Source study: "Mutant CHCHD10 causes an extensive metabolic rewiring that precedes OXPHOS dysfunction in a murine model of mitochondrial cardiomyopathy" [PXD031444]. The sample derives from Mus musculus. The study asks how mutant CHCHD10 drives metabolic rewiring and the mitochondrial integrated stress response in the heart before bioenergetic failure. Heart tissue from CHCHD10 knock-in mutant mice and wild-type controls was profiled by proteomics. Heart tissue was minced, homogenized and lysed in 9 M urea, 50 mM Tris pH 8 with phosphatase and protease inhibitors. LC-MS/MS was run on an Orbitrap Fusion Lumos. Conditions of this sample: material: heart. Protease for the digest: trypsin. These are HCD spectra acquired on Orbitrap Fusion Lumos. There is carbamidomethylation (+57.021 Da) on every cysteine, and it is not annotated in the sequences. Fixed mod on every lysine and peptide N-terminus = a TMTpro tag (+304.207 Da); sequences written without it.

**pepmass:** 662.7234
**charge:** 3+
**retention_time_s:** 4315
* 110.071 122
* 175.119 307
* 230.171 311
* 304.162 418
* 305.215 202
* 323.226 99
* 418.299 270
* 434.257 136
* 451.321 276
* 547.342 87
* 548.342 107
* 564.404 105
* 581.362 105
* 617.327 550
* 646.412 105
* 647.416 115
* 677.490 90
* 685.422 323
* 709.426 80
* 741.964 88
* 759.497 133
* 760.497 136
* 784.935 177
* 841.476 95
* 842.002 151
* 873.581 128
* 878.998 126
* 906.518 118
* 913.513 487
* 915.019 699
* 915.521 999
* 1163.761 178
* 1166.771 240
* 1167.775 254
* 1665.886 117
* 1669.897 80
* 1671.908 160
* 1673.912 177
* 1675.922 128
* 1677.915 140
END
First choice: LYAGLKDLAEER, secure, 99%
Molecular formula: C77[13C]14H150N18[15N]4O26; Error: +2.1 ppm; Intensity explained: 32%; Cleavages seen: 7 of 11; Neutral mass: 1985.148 Da; Residues whose order the peaks leave open: A3-G4, L5-D7, A9-E10
Fragment annotation: 175.119 [y1] | 304.162 [y2] | 617.327 [y5] | 784.935 [y11(2+)] | 418.299 [b1] | 581.362 [b2] | 709.426 [b4] | 685.422 [b7(2+)] | 741.964 [b8(2+)] | 842.002 [b10(2+)] | 906.518 [b11(2+)] | 305.215 [tag ion]